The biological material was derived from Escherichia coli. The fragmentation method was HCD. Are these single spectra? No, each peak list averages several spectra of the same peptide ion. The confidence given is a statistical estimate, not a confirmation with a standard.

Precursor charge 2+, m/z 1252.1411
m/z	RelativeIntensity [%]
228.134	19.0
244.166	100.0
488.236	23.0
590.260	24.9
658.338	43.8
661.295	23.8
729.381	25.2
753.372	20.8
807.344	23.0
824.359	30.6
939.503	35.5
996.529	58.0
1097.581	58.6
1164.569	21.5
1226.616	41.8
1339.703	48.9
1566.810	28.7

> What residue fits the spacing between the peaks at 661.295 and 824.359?
The gap equals 163.064 and corresponds to tyrosine (Y), which has a residue mass of 163.063.

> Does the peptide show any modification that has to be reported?
Yes. Modification entry: oxidation on M4.

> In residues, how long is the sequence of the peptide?
Residue count: 24.

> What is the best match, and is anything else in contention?
NISM(+15.99)GAAYLNILETGPLAGIEDPK
Match confidence: very high, 99%

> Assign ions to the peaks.
* 244.166 = y2
* 488.236 = y4
* 658.338 = y6
* 729.381 = y7
* 939.503 = y9
* 996.529 = y10
* 1097.581 = y11
* 1226.616 = y12
* 1339.703 = y13
* 1566.810 = y15
* 228.134 = b2
* 590.260 = b6
* 661.295 = b7
* 824.359 = b8
* 1164.569 = b11
* 807.344 = b8-17

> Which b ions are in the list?
b2, b6, b7, b8 and b11.

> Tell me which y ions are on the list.
y2, y4, y6, y7, y9, y10, y11, y12, y13 and y15.

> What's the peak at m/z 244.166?
The peak at m/z 244.166 is the ion y2, which here means the last 2 residues (PK), charge 1+.